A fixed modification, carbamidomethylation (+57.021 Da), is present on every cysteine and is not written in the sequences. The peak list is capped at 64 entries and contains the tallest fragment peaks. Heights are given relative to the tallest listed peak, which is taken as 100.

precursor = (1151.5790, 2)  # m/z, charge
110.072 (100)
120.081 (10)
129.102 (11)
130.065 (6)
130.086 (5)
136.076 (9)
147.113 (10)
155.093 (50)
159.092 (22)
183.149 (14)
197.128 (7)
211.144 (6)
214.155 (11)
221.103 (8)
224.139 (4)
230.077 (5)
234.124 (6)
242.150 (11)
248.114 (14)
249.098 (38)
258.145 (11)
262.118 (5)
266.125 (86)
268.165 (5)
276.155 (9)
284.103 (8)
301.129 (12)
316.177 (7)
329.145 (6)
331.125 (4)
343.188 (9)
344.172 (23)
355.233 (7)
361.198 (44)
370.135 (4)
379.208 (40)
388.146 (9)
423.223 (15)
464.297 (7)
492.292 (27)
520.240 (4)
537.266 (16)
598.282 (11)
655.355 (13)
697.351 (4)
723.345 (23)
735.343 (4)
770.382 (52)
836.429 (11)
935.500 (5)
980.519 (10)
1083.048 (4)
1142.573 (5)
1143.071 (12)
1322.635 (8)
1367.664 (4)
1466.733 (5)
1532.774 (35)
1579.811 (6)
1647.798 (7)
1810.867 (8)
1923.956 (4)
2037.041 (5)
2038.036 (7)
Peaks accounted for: [(110.072, "H immonium"), (120.081, "F immonium"), (129.102, "y1-H2O"), (130.086, "y1-NH3"), (136.076, "Y immonium"), (147.113, "y1"), (159.092, "W immonium"), (183.149, "PI-CO internal"), (211.144, "PI internal"), (214.155, "QL-CO internal"), (230.077, "ND internal"), (234.124, "NF-CO internal"), (242.150, "QL internal"), (248.114, "b2-H2O"), (249.098, "b2-NH3"), (258.145, "y2-H2O"), (262.118, "NF internal"), (266.125, "b2"), (268.165, "PIG internal"), (276.155, "y2"), (301.129, "WN internal"), (329.145, "NDV internal"), (331.125, "TND internal"), (355.233, "QLI internal"), (361.198, "b3-H2O"), (379.208, "b3"), (388.146, "GTND internal"), (423.223, "y3"), (464.297, "a4"), (492.292, "b4"), (520.240, "y4-NH3"), (537.266, "y4"), (598.282, "PIGTND internal"), (655.355, "b5"), (723.345, "y5"), (770.382, "b6"), (836.429, "y6"), (935.500, "y7"), (980.519, "b8"), (1083.048, "y18++"), (1142.573, "parent-H2O++"), (1143.071, "parent-NH3++"), (1322.635, "y11"), (1367.664, "b12"), (1466.733, "b13"), (1532.774, "y13"), (1579.811, "b14"), (1647.798, "y14"), (1810.867, "y15"), (1923.956, "y16"), (2037.041, "y17"), (2038.036, "y17 isotope")]
Putative peptide: HQLIYDPIGTNDVIWNFEK
Est. probability: 99%
PTMs: none
Molecular formula: C107H156N26O31
Calculated mass: 2301.1430 Da
Precursor mass error: +0.2 ppm
Matched intensity: 86%
Backbone bonds with an ion: 14 of 18
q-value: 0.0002
Observed mass: 2301.143 Da
Order not fixed by the main ion series: P7-I8, G9-D12

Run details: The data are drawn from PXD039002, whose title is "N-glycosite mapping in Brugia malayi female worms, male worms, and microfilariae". Derived from Brugia malayi. Sample conditions: material: whole worms; time: adult male; treatment: PNGase F deglycosylation in 18O water; extract: total tryptic peptides (no enrichment). enzyme=trypsin. The instrument in this experiment was Q Exactive.